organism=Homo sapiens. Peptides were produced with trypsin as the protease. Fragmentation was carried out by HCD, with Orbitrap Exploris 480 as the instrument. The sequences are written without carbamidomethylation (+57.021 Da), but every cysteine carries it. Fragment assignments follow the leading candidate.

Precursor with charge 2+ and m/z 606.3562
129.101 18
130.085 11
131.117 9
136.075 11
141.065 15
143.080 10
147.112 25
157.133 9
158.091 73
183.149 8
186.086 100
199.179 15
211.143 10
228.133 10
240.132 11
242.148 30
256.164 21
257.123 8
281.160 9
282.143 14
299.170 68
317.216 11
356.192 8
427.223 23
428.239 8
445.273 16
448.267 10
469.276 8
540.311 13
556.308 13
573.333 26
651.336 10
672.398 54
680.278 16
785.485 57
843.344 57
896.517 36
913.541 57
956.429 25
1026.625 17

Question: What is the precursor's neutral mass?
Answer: From (m/z − 1.00728) × 2 we get 1210.698 Da.

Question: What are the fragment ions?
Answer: y1 at 147.112, y3 at 317.216, y4 at 445.273, y5 at 573.333, y6 at 672.398, y7 at 785.485, y8 at 913.541, y9 at 1026.625, b2 at 186.086, b3 at 299.170, b4 at 427.223, b5 at 540.311, y1-H2O at 129.101, y1-NH3 at 130.085, y5-NH3 at 556.308, y8-NH3 at 896.517, b3-H2O at 281.160, b3-NH3 at 282.143, a2 at 158.091, internal VQ at 228.133, internal IQ at 242.148, internal QQ at 257.123, internal VQQ at 356.192, internal QIVQ at 469.276

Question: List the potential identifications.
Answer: NAIQIVQQAVK, 99%

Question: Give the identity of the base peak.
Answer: For m/z 186.086, the assignment is b2: the first 2 residues (NA), charge 1+.

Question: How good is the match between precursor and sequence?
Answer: We calculate m/z 606.3590, so the error is -4.6 ppm.

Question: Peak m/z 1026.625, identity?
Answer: m/z 1026.625 is assigned as y9, that is, the last 9 residues (IQIVQQAVK), charge 1+.

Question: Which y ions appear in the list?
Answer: y1, y3, y4, y5, y6, y7, y8 and y9.